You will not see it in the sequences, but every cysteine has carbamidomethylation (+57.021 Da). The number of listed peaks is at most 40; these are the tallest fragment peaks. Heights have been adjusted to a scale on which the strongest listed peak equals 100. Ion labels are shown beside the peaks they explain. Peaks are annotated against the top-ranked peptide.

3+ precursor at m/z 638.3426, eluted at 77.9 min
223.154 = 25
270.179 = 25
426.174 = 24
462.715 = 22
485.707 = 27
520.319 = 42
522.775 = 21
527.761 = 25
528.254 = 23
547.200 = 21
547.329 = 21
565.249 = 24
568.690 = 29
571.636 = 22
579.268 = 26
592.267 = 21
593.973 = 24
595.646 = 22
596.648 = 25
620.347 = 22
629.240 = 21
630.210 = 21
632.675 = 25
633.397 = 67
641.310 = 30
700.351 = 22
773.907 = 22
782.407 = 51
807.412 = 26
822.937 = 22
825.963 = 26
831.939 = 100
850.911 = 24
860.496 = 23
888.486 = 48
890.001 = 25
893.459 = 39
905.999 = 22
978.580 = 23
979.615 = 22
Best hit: no confident match
Measured neutral mass: 1912.006 Da

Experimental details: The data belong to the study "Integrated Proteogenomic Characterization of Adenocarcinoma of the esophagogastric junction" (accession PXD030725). The sample was obtained from Homo sapiens. Recorded for this sample: material: esophagogastric junction tissue. For digestion, trypsin was used. Instrument of acquisition: autoflex.